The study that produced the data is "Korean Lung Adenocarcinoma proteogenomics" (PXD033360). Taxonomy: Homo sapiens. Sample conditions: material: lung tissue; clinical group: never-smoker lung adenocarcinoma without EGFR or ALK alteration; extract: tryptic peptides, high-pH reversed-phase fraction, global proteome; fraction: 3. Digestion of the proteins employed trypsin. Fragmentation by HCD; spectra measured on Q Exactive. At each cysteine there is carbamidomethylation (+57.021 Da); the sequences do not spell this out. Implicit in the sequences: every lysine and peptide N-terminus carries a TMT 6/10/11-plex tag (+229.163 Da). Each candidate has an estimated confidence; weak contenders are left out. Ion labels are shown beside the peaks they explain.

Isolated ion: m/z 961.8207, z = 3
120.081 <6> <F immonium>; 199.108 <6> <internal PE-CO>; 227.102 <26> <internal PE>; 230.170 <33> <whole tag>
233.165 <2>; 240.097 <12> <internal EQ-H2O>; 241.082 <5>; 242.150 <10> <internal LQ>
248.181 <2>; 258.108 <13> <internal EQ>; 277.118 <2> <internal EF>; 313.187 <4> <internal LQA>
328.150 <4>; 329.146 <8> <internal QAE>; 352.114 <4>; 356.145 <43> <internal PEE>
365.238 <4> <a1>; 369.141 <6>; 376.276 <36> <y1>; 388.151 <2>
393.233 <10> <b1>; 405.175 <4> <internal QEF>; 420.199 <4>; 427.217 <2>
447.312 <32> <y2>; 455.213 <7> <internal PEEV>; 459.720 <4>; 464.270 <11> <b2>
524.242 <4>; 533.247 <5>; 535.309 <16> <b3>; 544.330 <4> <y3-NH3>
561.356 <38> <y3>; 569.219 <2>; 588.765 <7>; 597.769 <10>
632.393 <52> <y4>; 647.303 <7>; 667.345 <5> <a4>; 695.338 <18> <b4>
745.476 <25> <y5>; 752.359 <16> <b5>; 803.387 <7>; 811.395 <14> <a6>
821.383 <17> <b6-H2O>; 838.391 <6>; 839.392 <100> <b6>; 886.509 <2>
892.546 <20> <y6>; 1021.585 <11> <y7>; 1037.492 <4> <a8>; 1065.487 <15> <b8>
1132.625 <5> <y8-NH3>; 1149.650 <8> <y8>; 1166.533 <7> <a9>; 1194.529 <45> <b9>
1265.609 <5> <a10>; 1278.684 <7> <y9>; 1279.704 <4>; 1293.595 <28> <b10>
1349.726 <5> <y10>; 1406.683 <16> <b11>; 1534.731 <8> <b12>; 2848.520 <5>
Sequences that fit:
- YAACGSPEEVLQAEQEFLANAK: 99%
Theoretical neutral mass: 2882.4526 Da
Explained intensity: 89%
Backbone bonds with an ion: 20 of 21
Protein match: 18S rRNA aminocarboxypropyltransferase (TSR3, Q9UJK0)
Residues: 205-226
Organism: Homo sapiens
Observed mass: 2882.440 Da
Order taken from the database: P7-E8